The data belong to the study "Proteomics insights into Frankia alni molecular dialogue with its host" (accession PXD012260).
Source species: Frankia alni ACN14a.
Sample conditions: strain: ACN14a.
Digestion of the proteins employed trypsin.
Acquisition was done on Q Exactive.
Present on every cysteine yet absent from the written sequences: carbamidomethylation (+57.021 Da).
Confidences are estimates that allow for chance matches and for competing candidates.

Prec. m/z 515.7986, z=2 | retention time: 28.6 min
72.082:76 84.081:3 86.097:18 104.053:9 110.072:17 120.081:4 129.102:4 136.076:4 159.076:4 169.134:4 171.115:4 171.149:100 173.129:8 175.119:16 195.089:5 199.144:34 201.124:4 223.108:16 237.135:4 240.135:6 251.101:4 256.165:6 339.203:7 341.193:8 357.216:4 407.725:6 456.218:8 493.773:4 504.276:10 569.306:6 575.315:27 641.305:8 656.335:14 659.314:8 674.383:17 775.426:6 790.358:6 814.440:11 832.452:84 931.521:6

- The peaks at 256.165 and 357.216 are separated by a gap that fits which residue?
  The observed gap, 101.051, agrees with the residue mass of threonine (T), 101.048.

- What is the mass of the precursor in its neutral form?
  1029.583 Da, calculated as (m/z − 1.00728) × 2.

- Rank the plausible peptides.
  VVGTVASIER
Confidence: secure

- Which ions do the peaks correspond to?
  y1 175.119
y4 504.276
y5 575.315
y6 674.383
y7 775.426
y8 832.452
y9 931.521
b2 199.144
b3 256.165
b4 357.216
y8-H2O 814.440
y8-H2O++ 407.725
b4-H2O 339.203
a2 171.149
int. GT 159.076
int. VA 171.115
int. TV-CO 173.129
int. TV 201.124
immonium V 72.082
immonium L/I 86.097
Apparently also in the isolation window: SYVHTAMVSLDGHK/3 at m/z 515.59, with b2 251.101, y3 341.193, y4 456.218, y5 569.306, y6 656.335, b6 659.314, b7 790.358